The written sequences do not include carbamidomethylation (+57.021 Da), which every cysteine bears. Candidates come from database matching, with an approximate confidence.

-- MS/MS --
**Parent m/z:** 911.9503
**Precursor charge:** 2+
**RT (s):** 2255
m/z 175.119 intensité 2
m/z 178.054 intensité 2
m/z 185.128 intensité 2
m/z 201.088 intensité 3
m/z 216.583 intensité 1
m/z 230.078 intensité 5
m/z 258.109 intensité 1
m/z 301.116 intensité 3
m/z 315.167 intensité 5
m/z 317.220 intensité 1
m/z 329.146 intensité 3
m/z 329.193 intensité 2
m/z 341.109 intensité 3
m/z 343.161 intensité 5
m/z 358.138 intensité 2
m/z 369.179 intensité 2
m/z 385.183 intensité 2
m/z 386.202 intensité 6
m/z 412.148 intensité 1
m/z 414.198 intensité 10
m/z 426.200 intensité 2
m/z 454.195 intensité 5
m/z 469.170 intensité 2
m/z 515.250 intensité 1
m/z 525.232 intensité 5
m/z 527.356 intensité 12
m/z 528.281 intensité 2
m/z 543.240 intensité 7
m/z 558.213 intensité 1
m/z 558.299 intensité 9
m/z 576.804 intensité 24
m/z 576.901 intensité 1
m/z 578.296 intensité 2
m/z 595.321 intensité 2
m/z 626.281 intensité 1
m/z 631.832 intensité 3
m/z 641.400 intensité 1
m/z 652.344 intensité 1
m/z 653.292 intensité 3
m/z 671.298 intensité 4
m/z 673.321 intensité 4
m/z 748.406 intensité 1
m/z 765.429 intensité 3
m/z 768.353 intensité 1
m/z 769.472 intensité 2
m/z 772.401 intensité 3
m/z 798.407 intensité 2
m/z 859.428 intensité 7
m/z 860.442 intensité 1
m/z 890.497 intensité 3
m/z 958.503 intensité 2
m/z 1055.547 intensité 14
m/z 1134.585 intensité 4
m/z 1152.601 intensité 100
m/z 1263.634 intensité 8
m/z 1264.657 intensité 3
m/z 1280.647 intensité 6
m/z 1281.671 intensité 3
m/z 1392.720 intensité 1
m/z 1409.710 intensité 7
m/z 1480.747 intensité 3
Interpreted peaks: y1 +R at 175.119 | y3 +GP at 329.193 | y6 +SAA at 558.299 | y7 +D at 673.321 | y8 +V at 772.401 | y9 +S at 859.428 | y10 +V at 958.503 | y11 +P at 1055.547 | y11^2+ at 528.281 | y12 +P at 1152.601 | y12^2+ at 576.804 | y13 +Q at 1280.647 | y14 +E at 1409.710 | y15 +A at 1480.747 | b3 +GGD at 230.078 | b4 +L at 343.161 | b5 +A at 414.198 | b6 +E at 543.240 | b7 +Q at 671.298 | b8 +P at 768.353 | y12-H2O at 1134.585 | y13-NH3 at 1263.634 | y13-H2O^2+ at 631.832 | b6-H2O at 525.232 | b7-H2O at 653.292 | a4 at 315.167 | a5 at 386.202 | a6 at 515.250 | int LA at 185.128 | int AE at 201.088 | int EQ at 258.109 | int AEQ at 329.146 | int AEQP at 426.200
Proposed peptide: GGDLAEQPPVSVDSAAGPR, 99%
PTMs: none; Chemical formula: C76H123N23O29; Intensity explained: 79%; Cleavages seen: 13 of 18; Protein: TetR-type transcriptional regulator (FRAAL1437, Q0RQS8); Location: 203-221; Species: Frankia alni; Order not shown by the fragments: G1-D3, S14-A16, G17-P18

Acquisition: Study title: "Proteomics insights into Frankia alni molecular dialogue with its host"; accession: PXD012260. The sample was prepared from Frankia alni ACN14a. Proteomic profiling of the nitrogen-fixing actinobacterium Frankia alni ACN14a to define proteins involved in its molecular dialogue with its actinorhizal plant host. The proteins had been digested by trypsin. Mass spectrometer used: Q Exactive.